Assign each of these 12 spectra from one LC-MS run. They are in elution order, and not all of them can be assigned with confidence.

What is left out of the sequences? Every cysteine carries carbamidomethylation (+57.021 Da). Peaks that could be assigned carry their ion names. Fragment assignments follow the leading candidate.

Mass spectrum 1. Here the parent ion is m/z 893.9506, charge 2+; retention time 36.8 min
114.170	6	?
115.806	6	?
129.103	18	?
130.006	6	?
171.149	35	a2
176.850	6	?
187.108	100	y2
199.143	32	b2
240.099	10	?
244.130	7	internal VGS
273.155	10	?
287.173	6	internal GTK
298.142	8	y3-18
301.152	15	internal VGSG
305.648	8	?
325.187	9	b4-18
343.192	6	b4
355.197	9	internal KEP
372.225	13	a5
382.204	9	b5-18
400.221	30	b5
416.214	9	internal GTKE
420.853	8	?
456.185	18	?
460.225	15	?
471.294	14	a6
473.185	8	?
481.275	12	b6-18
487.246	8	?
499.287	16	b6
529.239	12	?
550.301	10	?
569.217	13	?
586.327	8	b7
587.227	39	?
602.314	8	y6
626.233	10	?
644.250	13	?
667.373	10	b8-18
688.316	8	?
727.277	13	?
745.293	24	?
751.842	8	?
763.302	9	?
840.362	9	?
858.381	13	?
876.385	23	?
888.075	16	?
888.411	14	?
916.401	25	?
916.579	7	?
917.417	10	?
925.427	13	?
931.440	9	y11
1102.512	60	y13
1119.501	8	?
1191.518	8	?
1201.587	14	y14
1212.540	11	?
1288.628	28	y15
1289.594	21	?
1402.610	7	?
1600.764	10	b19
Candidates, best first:
#1 VVGSGVSVGNGGGSAGTKEPA (90%)

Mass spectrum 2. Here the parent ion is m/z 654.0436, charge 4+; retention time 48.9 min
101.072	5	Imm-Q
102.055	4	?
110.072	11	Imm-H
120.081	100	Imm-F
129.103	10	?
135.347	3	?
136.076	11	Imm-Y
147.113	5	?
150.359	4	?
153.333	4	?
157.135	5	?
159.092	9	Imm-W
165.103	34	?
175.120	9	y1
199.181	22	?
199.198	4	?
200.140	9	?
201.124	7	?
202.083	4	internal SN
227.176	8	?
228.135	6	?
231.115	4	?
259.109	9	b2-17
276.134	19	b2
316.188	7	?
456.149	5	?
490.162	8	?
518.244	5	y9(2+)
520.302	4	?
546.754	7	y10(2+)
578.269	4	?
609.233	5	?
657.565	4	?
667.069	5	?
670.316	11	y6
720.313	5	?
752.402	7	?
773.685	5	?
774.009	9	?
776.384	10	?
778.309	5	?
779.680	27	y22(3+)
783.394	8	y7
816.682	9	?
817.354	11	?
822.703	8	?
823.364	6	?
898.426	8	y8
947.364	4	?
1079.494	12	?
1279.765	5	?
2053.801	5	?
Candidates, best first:
#1 FQSNSRPSNSGGWDGHDLGSTYSR as its M+1 isotope (85%)
#2 none of these (15%)

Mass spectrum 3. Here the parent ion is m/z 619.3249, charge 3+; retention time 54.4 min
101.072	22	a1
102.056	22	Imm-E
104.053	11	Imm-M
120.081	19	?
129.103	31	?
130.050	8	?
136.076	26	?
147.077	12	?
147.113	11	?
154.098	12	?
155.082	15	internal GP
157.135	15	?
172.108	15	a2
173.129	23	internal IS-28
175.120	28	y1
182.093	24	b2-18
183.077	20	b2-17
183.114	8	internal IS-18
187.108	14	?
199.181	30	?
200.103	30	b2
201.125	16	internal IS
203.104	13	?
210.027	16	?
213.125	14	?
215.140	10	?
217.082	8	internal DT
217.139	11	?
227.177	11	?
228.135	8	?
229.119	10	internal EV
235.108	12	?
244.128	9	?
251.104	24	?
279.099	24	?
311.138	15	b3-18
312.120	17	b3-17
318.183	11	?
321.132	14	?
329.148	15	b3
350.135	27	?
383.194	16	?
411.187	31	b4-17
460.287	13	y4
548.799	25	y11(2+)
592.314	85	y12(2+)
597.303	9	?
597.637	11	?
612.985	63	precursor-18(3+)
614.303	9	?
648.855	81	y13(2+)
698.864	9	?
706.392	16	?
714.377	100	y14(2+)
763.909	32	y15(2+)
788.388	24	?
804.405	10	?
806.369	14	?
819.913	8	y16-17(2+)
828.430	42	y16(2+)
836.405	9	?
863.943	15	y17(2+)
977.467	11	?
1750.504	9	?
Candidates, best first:
#1 QAEVMISGPGPGRDTALR as its M+1 isotope (99%)

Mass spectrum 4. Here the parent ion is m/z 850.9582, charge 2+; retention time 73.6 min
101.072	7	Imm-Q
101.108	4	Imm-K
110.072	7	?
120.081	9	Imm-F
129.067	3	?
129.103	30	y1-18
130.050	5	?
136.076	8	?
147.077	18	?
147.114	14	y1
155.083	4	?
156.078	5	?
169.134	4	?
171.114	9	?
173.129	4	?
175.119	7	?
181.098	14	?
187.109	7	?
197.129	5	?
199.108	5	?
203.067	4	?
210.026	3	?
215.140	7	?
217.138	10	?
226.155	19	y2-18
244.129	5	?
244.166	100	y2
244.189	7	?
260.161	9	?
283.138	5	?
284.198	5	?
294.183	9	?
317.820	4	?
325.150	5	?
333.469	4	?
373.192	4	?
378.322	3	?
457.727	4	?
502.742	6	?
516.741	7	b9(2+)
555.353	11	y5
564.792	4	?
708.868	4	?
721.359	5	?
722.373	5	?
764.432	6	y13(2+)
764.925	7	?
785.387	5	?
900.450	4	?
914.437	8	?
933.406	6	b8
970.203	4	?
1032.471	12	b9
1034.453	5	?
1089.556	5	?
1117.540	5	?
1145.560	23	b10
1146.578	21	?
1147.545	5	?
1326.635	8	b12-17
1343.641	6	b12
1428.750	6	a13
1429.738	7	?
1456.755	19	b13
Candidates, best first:
#1 GDFQRAEEVLPTIPK as its M+1 isotope (99%)

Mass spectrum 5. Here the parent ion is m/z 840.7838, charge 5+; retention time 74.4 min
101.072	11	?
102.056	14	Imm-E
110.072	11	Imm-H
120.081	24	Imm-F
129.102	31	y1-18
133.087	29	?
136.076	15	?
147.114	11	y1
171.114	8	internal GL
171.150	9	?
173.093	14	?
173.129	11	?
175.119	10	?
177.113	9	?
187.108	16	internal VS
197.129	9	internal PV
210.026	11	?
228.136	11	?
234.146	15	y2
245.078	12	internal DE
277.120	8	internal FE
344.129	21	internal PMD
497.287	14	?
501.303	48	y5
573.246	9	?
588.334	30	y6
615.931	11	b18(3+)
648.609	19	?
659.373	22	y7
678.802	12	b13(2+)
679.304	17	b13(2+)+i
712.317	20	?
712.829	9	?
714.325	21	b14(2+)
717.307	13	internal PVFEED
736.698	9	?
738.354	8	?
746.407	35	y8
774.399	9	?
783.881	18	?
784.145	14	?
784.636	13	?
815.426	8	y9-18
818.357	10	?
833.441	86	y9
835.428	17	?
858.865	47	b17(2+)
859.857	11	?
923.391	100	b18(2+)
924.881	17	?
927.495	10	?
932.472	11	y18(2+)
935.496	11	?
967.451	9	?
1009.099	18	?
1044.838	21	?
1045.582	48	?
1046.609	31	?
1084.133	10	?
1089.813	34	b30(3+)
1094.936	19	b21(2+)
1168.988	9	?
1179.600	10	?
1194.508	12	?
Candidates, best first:
#1 SSHHGGHRDWGAAASSDEPMDFSKPVFEEDVSSASPGLSK as its M+1 isotope (90%)

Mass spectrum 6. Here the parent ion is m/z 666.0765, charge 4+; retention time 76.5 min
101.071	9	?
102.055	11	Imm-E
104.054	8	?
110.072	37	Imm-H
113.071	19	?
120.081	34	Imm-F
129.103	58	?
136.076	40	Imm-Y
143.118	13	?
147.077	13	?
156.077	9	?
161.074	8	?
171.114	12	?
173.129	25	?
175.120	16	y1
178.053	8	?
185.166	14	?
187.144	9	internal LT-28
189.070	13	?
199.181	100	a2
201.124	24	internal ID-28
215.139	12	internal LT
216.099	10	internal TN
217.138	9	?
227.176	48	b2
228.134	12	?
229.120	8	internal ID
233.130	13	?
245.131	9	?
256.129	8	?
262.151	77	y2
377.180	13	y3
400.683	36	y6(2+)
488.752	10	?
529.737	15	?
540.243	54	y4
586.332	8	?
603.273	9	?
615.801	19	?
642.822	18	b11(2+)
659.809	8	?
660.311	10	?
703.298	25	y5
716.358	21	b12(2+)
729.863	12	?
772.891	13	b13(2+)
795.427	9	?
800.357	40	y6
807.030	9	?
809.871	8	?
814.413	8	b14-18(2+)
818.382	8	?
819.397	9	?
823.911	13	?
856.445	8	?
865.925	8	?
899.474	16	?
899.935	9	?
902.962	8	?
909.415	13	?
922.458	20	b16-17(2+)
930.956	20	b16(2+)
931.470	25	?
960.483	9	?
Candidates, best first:
#1 IIIDTNHNPEHFLTTNPYYDSR as its M+1 isotope (90%)

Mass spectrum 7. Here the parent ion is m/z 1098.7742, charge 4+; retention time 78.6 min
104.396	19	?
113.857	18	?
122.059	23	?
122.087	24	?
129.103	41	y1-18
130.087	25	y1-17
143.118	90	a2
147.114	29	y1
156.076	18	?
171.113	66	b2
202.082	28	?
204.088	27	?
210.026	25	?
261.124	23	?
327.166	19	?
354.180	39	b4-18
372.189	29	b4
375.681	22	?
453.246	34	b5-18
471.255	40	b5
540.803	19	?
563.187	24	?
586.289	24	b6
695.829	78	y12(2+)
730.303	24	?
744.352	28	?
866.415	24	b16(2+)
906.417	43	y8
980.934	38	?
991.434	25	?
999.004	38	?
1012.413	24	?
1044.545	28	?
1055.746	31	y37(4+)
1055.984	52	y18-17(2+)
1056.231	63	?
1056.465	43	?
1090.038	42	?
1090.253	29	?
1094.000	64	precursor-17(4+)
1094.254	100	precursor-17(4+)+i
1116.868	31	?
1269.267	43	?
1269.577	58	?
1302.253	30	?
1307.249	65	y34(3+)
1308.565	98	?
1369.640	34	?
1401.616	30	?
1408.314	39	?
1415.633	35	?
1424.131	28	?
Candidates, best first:
#1 GLNSVDTNQDFKLLEGSVEDTEERPPEVRNDQSQGTEEK as its M+2 isotope (55%)
#2 none of these (45%)

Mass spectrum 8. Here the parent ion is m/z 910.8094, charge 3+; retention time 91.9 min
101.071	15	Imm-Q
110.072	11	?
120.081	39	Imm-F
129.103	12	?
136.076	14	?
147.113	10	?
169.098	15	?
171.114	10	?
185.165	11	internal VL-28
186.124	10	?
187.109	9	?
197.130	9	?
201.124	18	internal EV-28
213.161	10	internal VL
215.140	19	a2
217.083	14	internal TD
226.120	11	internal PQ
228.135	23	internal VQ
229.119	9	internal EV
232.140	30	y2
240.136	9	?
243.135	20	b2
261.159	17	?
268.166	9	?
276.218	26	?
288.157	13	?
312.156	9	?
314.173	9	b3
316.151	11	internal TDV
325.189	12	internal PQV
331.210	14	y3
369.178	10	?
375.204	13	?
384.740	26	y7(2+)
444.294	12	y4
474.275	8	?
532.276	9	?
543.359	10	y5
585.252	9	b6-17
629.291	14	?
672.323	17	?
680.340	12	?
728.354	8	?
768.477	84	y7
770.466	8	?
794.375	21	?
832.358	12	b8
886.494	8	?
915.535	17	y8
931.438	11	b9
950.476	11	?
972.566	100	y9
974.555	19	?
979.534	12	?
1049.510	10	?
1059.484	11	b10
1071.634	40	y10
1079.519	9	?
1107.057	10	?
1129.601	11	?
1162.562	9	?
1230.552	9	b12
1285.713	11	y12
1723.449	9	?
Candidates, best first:
#1 ELASNSTEVQGNITDVVGFPQVLVGR as its M+1 isotope (99%)

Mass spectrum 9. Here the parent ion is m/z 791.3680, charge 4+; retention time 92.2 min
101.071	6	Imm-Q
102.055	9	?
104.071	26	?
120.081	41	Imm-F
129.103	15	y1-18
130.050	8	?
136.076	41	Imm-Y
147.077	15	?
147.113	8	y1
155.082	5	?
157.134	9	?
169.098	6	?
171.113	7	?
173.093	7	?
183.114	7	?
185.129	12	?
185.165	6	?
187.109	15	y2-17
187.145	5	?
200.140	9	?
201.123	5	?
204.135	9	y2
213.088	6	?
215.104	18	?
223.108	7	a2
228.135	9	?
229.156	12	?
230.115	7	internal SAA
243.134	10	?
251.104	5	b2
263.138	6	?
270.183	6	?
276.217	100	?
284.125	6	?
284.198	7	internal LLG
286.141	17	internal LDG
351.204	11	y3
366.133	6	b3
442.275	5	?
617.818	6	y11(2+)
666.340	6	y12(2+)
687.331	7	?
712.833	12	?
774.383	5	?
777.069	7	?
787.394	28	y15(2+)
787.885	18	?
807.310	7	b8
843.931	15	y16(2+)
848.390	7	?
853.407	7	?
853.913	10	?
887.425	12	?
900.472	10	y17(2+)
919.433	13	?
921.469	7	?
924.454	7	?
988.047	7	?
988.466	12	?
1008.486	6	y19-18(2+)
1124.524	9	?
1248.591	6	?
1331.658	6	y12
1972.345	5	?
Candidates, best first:
#1 YSDPDSAASSFSM(ox)LLGNAPHLDGQYAVFGK as its M+1 isotope (90%)

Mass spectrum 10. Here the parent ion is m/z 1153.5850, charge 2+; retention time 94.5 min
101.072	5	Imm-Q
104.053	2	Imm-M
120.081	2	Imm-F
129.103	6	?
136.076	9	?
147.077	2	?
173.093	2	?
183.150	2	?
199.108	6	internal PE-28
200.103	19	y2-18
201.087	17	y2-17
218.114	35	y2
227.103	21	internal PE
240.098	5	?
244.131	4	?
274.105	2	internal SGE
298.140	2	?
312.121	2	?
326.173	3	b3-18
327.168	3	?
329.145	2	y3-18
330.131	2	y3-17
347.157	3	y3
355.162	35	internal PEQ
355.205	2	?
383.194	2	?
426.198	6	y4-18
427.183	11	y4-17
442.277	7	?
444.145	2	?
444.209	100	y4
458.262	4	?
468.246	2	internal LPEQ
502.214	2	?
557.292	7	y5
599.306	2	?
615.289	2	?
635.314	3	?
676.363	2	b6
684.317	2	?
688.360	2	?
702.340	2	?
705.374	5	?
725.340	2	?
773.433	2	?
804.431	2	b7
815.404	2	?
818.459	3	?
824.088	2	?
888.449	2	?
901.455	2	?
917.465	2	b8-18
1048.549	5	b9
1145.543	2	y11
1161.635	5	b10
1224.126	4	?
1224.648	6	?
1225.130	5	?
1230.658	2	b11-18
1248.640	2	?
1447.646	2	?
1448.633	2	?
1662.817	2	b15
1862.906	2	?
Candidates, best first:
#1 ETIKGFQMILSGELDSLPEQA (90%)

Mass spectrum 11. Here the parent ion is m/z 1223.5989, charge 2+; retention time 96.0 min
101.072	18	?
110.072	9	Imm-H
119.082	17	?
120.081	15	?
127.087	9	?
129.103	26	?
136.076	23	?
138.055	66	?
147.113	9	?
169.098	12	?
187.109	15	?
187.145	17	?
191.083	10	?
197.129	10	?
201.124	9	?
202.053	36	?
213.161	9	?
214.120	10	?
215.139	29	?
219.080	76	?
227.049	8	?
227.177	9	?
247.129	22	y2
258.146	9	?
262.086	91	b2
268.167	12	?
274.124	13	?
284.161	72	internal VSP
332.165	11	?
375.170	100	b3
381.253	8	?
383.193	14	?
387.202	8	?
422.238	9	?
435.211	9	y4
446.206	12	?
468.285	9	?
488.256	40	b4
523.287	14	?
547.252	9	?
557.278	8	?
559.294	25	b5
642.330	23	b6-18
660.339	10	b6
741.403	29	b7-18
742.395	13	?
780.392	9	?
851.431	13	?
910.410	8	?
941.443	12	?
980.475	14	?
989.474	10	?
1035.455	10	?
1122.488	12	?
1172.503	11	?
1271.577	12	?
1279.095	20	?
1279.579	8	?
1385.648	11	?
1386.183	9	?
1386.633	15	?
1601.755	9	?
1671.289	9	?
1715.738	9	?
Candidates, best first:
#1 TCIIATVSPSVHCLEETLSTLD (85%)
#2 none of these (15%)

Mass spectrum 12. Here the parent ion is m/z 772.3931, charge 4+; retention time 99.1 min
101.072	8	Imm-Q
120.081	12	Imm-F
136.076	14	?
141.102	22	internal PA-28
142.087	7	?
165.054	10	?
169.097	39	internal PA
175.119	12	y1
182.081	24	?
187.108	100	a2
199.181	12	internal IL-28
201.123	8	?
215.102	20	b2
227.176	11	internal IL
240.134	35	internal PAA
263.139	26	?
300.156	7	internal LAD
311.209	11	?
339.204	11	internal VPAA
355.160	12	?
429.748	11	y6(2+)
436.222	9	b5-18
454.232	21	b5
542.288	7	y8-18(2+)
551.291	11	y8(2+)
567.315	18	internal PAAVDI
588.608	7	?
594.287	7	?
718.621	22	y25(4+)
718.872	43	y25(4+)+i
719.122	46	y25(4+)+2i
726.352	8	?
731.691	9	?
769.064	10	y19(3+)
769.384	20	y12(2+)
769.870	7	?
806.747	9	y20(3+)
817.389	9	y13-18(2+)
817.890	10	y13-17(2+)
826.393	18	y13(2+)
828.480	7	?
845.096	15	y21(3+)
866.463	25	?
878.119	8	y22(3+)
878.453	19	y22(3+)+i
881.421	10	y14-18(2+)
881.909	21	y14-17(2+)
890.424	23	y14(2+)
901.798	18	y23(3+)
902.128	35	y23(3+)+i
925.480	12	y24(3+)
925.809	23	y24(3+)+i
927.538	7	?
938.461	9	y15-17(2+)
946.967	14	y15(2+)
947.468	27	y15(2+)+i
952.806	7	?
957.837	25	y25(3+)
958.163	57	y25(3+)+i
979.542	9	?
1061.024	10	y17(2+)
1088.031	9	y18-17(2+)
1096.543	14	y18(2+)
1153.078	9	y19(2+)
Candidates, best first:
#1 DVPAAVDILADILQNSSFDQDRIERER as its M+1 isotope (99%)

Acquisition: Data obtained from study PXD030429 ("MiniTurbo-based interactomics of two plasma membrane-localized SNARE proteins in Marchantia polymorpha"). Taxonomy: Marchantia polymorpha. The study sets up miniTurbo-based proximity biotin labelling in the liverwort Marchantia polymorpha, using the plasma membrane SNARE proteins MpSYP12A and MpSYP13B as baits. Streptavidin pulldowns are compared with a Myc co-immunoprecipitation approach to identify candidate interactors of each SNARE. The digestion used trypsin. Spectra from Q Exactive, fragmentation method HCD.